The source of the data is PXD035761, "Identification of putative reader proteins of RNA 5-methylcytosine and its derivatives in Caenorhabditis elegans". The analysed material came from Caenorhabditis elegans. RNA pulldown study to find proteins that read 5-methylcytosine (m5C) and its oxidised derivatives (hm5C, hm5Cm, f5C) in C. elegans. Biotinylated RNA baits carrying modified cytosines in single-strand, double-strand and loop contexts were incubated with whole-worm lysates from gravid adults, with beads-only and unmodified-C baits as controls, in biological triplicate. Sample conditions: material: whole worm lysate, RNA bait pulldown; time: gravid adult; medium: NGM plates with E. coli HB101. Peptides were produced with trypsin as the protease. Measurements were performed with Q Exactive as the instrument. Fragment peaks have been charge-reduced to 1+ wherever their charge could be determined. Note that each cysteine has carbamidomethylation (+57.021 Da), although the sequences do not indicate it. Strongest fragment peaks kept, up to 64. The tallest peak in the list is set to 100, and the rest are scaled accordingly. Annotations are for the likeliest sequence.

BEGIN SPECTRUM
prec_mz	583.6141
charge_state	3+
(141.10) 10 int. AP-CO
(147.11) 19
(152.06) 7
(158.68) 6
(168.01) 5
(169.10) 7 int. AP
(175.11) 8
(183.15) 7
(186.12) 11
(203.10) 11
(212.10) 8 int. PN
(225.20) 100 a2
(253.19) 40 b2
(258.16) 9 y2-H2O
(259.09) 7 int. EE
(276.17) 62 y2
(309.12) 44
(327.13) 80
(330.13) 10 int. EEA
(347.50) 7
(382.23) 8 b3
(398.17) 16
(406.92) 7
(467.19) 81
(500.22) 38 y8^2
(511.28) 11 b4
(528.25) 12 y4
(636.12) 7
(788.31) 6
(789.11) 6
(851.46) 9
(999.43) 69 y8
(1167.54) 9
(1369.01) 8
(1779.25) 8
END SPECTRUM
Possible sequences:
  (+26.02)-IIEEAPAPNMEHDTR (0.85)
PTMs: an acetaldehyde adduct on the N-terminus | Calculated mass: 1747.8199 Da | Precursor error: +0.3 ppm | Explained intensity: 52% | Protein match: Methylcrotonoyl-CoA carboxylase subunit alpha, mitochondrial (mccc-1, O45430) | Protein positions: 255-269 | Organism: Caenorhabditis elegans | Precursor neutral mass: 1747.820 Da | Order not shown by the fragments: I1-I2, A5-A7, P8-E11, H12-D13, T14-R15